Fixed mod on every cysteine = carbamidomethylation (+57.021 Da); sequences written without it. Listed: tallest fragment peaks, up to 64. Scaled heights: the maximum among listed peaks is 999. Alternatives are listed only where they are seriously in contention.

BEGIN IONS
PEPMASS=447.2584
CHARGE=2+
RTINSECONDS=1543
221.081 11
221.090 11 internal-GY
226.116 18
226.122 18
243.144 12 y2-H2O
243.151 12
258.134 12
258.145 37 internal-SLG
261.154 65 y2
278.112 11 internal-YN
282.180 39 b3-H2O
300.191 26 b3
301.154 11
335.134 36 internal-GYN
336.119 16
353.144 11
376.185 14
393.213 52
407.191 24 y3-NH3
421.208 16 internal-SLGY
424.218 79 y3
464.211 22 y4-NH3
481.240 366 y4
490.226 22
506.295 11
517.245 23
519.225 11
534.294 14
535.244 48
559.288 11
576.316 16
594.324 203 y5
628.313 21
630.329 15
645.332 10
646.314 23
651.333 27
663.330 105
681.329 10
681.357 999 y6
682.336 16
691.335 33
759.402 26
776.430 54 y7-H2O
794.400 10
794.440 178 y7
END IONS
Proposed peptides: {"VLSLGYNK": "almost certain"}
Monoisotopic mass: 892.5018 Da
Precursor mass error: +0.5 ppm
Explained intensity: 78%
Backbone bonds with an ion: 6 of 7
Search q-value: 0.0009
Protein match: TonB-dependent receptor (CCNA_02910, A0A0H3CBS1)
Residues: 210-217
Species: Caulobacter vibrioides
Observed mass: 892.502 Da
Cleavage: one end was not made by the enzyme
Order taken from the database: N7-K8

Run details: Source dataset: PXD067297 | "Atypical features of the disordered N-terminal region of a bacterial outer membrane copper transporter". Species: Caulobacter vibrioides NA1000. Experimental condition: strain: NA1000; medium: PYE. For digestion, trypsin was used. Acquisition instrument: timsTOF Pro.